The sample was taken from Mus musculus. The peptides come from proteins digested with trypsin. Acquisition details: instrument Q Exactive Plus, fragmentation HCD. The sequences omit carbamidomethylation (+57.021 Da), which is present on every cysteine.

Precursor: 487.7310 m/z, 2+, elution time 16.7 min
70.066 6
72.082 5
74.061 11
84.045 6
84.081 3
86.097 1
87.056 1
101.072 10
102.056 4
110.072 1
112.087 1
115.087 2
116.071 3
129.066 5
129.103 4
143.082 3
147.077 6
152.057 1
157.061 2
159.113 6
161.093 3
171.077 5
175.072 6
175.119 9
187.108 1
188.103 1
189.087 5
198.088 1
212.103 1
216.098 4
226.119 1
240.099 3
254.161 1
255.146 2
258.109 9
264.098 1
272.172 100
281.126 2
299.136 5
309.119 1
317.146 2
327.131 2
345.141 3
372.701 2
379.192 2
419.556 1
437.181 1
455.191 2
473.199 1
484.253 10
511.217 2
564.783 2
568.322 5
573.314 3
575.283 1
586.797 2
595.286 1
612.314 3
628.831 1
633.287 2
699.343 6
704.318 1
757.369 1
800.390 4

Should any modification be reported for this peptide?
Nope.

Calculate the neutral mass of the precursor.
Multiplying (m/z − 1.00728) by 2 gives a neutral mass of 973.447 Da.

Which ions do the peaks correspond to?
y1 at 175.119 | y2 at 272.172 | y4 at 484.253 | y5 at 612.314 | y6 at 699.343 | y7 at 800.390 | b2 at 175.072 | y2-18 at 254.161 | y2-17 at 255.146 | y5-17 at 595.286 | b2-18 at 157.061 | b3-18 at 258.109 | b4-18 at 345.141 | b5-18 at 473.199 | a2 at 147.077 | int(ST-28) at 161.093 | int(ST-18) at 171.077 | int(SQ-28) at 188.103 | int(ST) at 189.087 | int(SQ-18) at 198.088 | int(SQ) at 216.098 | int(QP) at 226.119 | int(TSQ-18) at 299.136 | int(TSQ) at 317.146 | Imm-P at 70.066 | Imm-T at 74.061 | Imm-Q-17 at 84.045 | Imm-Q at 101.072 | Imm-R-17 at 112.087

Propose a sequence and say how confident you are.
* SSTSQPDPR 99%

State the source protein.
Receptor expression-enhancing protein 2 (Reep2, Q8VCD6), residues 198 to 206.

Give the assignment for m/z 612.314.
What appears at m/z 612.314 is y5, namely the last 5 residues (QPDPR), charge 1+.

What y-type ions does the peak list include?
y1, y2, y4, y5, y6 and y7.

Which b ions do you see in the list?
b2.